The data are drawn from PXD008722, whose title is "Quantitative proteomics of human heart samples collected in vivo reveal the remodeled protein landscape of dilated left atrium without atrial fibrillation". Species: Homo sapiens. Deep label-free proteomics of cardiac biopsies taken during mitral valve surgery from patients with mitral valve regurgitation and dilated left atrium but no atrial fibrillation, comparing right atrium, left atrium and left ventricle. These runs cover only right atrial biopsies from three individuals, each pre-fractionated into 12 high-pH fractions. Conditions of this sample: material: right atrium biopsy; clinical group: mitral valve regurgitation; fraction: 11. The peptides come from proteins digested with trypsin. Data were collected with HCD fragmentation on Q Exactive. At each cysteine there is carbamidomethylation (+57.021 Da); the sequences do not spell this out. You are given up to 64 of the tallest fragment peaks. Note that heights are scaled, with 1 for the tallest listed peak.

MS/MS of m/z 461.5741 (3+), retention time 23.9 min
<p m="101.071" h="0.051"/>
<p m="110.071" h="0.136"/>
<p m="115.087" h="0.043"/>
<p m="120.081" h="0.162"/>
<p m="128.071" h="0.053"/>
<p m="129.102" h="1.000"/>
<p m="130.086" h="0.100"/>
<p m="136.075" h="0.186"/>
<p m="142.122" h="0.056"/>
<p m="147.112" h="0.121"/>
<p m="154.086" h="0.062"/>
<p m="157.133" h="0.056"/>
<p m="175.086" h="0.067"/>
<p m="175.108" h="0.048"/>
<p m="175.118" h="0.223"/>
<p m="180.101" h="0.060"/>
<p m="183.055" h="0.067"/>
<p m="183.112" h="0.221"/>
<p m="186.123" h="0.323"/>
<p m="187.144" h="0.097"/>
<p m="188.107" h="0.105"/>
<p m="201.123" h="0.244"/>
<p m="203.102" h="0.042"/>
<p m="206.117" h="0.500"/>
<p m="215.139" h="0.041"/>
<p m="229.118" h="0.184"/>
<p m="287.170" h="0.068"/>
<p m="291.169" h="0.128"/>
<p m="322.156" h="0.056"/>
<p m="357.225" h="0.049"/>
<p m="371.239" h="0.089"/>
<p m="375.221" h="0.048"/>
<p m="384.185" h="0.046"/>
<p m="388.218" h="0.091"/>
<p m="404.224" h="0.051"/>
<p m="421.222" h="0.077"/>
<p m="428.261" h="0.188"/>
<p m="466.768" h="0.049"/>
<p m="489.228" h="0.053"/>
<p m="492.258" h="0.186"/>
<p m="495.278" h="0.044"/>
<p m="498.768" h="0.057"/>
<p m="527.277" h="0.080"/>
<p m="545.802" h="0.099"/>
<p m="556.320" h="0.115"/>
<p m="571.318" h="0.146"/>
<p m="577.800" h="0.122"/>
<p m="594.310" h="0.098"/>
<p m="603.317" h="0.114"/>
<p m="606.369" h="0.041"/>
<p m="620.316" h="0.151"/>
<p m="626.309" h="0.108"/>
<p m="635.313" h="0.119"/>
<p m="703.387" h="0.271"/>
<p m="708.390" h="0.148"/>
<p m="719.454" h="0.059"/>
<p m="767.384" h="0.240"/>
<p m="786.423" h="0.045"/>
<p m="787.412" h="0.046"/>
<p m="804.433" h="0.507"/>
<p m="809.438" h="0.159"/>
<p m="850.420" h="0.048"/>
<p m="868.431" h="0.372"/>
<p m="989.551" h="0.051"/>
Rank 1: LDTGKTFQAVM[Oxidation]R
Est. probability: 0.99
Alternatives: none
Modifications: oxidation on M11
Calculated mass: 1381.7024 Da
Precursor mass error: -1.4 ppm
Share of listed intensity explained: 48%
Cleavages seen: 11 of 11
From protein: Cytoplasmic aconitate hydratase (ACO1, P21399)
Location: 853-864
Protein's organism: Homo sapiens
Precursor neutral mass: 1381.700 Da
Marked peaks: 101.071 -> imm(Q) | 120.081 -> imm(F) | 175.118 -> y(1) | 201.123 -> a(2) | 229.118 -> b(2) | 287.170 -> int TGK | 322.156 -> y(2) | 357.225 -> y(3)-CH4SO | 388.218 -> int TGKT | 421.222 -> y(3) | 428.261 -> y(4)-CH4SO | 466.768 -> y(8)-CH4SO²⁺ | 492.258 -> y(4) | 495.278 -> y(9)-CH4SO²⁺ | 498.768 -> y(8)²⁺ | 527.277 -> y(9)²⁺ | 545.802 -> y(10)-CH4SO²⁺ | 556.320 -> y(5)-CH4SO | 577.800 -> y(10)²⁺ | 603.317 -> y(11)-CH4SO²⁺ | 620.316 -> y(5) | 626.309 -> y(11)-H2O²⁺ | 635.313 -> y(11)²⁺ | 703.387 -> y(6)-CH4SO | 767.384 -> y(6) | 804.433 -> y(7)-CH4SO | 850.420 -> y(7)-H2O | 868.431 -> y(7) | 989.551 -> y(9)-CH4SO